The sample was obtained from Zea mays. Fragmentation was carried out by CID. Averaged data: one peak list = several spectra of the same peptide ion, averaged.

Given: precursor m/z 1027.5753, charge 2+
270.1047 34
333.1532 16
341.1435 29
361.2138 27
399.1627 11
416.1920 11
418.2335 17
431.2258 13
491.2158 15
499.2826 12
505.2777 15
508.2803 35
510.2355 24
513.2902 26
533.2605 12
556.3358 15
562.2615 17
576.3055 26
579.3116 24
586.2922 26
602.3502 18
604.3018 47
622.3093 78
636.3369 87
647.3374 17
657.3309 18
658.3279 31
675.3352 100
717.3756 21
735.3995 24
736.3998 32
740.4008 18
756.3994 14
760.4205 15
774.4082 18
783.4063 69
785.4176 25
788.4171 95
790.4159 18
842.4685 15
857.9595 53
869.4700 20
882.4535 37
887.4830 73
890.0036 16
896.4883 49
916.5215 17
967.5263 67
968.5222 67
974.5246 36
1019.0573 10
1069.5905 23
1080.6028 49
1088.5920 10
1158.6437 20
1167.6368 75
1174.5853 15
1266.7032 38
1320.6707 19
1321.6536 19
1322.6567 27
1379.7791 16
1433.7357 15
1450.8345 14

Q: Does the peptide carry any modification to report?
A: No, nothing to report.

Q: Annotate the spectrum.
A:
  361.2138 y(3) +VSR
  508.2803 y(4) +F
  579.3116 y(5) +A
  636.3369 y(6) +G
  783.4063 y(7) +F
  896.4883 y(8) +L
  967.5263 y(9) +A
  1080.6028 y(10) +L
  1167.6368 y(11) +S
  1266.7032 y(12) +V
  1379.7791 y(13) +L
  1450.8345 y(14) +A
  890.0036 y(18)++
  533.2605 b(6)
  604.3018 b(7) +A
  675.3352 b(8) +A
  788.4171 b(9) +L
  887.4830 b(10) +V
  974.5246 b(11) +S
  1158.6437 b(13) +LA
  916.5215 y(19)-H2O++
  586.2922 b(7)-H2O
  657.3309 b(8)-H2O
  869.4700 b(10)-H2O
  1069.5905 b(12)-H2O
  505.2777 a(6)
  576.3055 a(7)
  647.3374 a(8)
  760.4205 a(9)
  1019.0573 p-NH3++
  968.5222 y(9) M+1

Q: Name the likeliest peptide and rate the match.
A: GFAIGSAALVSLALFGAFVSR (almost certain)

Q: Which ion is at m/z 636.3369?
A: That's y(6) at m/z 636.3369, in other words the last 6 residues (GAFVSR), charge 1+.

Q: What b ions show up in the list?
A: b6, b7, b8, b9, b10, b11 and b13.

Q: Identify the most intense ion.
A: m/z 675.3352 corresponds to b(8), i.e. the first 8 residues (GFAIGSAA), charge 1+.